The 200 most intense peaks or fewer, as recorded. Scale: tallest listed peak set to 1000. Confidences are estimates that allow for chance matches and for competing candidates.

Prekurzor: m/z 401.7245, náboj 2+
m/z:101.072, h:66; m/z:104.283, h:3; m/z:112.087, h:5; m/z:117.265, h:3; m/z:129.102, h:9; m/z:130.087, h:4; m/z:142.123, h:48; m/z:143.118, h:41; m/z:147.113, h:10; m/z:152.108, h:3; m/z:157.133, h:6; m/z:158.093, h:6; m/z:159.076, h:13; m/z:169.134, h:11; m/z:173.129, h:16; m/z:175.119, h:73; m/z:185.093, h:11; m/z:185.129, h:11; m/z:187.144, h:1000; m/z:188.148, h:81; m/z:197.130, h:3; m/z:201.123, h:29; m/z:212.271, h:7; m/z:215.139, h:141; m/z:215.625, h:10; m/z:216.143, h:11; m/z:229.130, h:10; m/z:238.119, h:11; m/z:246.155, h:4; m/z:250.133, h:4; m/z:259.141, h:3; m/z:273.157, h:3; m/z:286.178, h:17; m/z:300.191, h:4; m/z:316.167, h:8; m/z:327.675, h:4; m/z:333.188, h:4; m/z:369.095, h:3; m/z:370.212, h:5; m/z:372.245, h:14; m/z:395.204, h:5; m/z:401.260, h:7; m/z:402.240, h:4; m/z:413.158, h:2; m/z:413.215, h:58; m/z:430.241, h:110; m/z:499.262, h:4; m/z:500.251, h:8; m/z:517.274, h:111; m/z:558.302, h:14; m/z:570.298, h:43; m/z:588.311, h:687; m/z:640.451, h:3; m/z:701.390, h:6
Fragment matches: [(175.119, "y1 +R"), (246.155, "y2 +A"), (333.188, "y3 +S"), (430.241, "y4 +P"), (215.625, "y4^2"), (517.274, "y5 +S"), (259.141, "y5^2"), (588.311, "y6 +A"), (701.390, "y7 +I"), (215.139, "b2 +TI"), (286.178, "b3 +A"), (158.093, "y1-NH3"), (229.130, "y2-NH3"), (413.215, "y4-NH3"), (499.262, "y5-H2O"), (500.251, "y5-NH3"), (250.133, "y5-H2O^2"), (570.298, "y6-H2O"), (197.130, "b2-H2O"), (187.144, "a2"), (157.133, "internal IA-CO"), (159.076, "internal AS"), (185.093, "internal SP"), (185.129, "internal IA"), (112.087, "imm R-NH3"), (188.148, "a2 M+1"), (216.143, "b2 M+1")]
Candidate peptides:
  TIASPSAR, probability 99%
Modifications: none | Monoisotopic mass: 801.4345 Da | Precursor error: -0.0 ppm | Share of listed intensity explained: 88% | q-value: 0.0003 | Protein match: Dihydrolipoyllysine-residue succinyltransferase component of 2-oxoglutarate dehydrogenase complex (odhB, P16263) | Stretches of unproven order: none

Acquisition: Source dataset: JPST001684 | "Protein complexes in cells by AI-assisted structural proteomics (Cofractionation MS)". Material from Bacillus subtilis subsp. subtilis str. 168 was analysed. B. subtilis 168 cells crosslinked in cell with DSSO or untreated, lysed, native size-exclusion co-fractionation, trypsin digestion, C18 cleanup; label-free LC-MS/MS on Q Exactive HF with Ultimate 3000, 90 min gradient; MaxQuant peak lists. Sample conditions: strain: 168. Cleaved with trypsin.